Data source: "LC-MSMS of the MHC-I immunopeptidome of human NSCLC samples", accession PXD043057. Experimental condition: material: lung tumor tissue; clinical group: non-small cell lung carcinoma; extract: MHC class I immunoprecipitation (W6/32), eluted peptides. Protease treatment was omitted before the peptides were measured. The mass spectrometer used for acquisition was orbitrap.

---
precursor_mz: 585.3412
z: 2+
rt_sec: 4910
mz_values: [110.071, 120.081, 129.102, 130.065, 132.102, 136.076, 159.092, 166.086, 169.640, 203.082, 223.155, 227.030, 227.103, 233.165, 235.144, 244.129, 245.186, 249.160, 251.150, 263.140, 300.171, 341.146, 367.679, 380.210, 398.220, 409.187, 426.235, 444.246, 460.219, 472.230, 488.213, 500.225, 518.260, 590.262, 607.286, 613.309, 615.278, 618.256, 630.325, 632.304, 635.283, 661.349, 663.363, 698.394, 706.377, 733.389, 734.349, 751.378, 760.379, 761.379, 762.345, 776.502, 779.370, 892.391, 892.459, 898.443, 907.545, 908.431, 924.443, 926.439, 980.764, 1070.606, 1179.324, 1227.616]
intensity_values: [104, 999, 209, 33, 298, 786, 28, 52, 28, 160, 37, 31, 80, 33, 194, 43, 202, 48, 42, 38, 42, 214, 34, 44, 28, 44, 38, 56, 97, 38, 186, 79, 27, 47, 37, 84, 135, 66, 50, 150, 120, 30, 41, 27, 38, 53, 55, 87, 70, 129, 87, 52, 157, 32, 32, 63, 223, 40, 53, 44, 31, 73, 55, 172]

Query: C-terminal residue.
It is leucine or isoleucine (L/I).

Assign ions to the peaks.
136.08 is Y immonium; 132.10 is y1; 907.55 is y7; 245.19 is y2; 235.14 is a2; 1070.61 is y8; 776.50 is y6; 663.36 is b5; 263.14 is b2

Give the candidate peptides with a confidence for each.
VYMIRVYLL
Conf.: 0.99

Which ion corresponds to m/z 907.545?
What appears at m/z 907.545 is y7, namely the last 7 residues (MIRVYLL), charge 1+.

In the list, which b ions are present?
b2 and b5.

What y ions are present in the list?
y1, y2, y6, y7 and y8.

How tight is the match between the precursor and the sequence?
Calculated m/z: 585.3412; error: 0.0 ppm.